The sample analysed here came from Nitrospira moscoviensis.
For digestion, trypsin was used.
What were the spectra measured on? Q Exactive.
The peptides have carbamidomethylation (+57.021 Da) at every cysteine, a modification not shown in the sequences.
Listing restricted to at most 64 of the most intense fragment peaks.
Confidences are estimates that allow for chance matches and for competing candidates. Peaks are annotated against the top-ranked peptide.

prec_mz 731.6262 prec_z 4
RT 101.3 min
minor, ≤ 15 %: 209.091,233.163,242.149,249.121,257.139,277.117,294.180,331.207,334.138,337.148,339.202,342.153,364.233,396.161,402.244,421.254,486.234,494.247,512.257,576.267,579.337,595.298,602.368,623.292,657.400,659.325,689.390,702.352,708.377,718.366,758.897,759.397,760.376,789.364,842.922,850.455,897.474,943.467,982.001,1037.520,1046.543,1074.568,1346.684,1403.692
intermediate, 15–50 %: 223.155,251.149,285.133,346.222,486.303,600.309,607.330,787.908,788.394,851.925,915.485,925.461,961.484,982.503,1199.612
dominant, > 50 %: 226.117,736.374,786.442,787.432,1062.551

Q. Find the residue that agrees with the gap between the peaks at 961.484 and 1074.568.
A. The distance between the peaks is 113.084, which fits the residue mass of leucine or isoleucine (L/I), 113.084.

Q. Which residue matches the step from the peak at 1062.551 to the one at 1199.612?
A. The match is histidine (H): gap 137.061, residue mass 137.059.

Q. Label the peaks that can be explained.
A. a2+ 223.155; int(PQ) 226.117; int(QI) 242.149; int(FE-CO) 249.121; b2+ 251.149; int(FH-CO) 257.139; int(FE) 277.117; int(FH) 285.133; y3+ 331.207; int(FEG) 334.138; int(PQI) 339.202; int(GFH) 342.153; b3-H2O+ 346.222; b3+ 364.233; y4+ 402.244; b4+ 421.254; int(LGWE) 486.234; a5+ 579.337; y11++ 600.309; b5+ 607.330; y7+ 689.390; y13++ 702.352; a6+ 708.377; b6-H2O+ 718.366; b6+ 736.374; y14++ 758.897; y14++ 13C 759.397; y8+ 786.442; y16-H2O++ 842.922; y16++ 851.925; y9-H2O+ 897.474; y9+ 915.485; y17++ 925.461; b8-H2O+ 943.467; b8+ 961.484; y18++ 982.001; y18++ 13C 982.503; y19-NH3++ 1037.520; y10+ 1062.551; b9+ 1074.568; y11+ 1199.612; y12+ 1346.684; y13+ 1403.692

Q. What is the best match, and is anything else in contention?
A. HLLGWEPQIFEGLGFHFEPSSIAGVR
Estimated confidence: secure

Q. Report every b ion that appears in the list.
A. b2, b3, b4, b5, b6, b8 and b9.

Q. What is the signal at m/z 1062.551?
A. The peak at m/z 1062.551 comes from y10+, that is, the last 10 residues (FEPSSIAGVR), charge 1+.